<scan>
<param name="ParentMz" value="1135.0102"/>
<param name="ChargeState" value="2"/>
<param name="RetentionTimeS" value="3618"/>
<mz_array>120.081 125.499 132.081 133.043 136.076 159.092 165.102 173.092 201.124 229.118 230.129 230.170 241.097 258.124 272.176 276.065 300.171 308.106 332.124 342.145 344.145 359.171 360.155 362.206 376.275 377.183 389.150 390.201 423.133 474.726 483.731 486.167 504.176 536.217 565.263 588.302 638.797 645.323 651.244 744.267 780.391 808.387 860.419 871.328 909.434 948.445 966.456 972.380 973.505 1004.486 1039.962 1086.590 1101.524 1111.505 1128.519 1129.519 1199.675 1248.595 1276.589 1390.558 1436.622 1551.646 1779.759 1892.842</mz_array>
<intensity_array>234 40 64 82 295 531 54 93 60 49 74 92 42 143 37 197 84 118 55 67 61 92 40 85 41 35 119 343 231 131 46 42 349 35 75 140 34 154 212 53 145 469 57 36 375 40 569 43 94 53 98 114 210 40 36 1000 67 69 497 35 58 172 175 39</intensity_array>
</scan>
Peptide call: [TMT6plex]-C[Carbamidomethyl]PTGYTGYFC[Carbamidomethyl]DLDLWAT, probability 0.99
PTMs: a TMT 6/10/11-plex tag on the N-terminus, carbamidomethylation on C1 and carbamidomethylation on C10 | Elemental formula: C100[13C]4H146N21[15N]O31S2 | Monoisotopic mass: 2268.0070 Da | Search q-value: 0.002 | Protein: Coagulation factor XII (F12, Q80YC5) | Position in protein: 200-216 | Neutral mass: 2268.006 Da | Termini: one end was not made by the enzyme
Explained peaks: imm. F at 120.081, imm. C(cam) at 133.043, imm. Y at 136.076, imm. W at 159.092, y2-H2O at 173.092, DL-CO internal at 201.124, DL internal at 229.118, WA-CO internal at 230.129, intact tag at 230.170, WA internal at 258.124, LW-CO internal at 272.176, C[Carbamidomethyl]D internal at 276.065, LW internal at 300.171, FC[Carbamidomethyl] internal at 308.106, DLD internal at 344.145, y3-H2O at 359.171, a1 at 362.206, y3 at 377.183, C[Carbamidomethyl]DL internal at 389.150, b1 at 390.201, FC[Carbamidomethyl]D internal at 423.133, C[Carbamidomethyl]DLD internal at 504.176, FC[Carbamidomethyl]DL internal at 536.217, b3 at 588.302, b4 at 645.323, a5 at 780.391, b5 at 808.387, b6 at 909.434, b7-H2O at 948.445, b7 at 966.456, a8 at 1101.524, b8-H2O at 1111.505, b8 at 1129.519, a9 at 1248.595, b9 at 1276.589, b10 at 1436.622, b11 at 1551.646, b13 at 1779.759, b14 at 1892.842

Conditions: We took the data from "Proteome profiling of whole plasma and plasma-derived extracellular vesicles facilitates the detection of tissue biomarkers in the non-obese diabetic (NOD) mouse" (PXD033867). The sample was taken from Mus musculus. The sample: strain: NOD; fraction: HiRIEF fraction 01. The peptides result from digestion with trypsin. Instrument used: Q Exactive HF. Fragmentation used: HCD.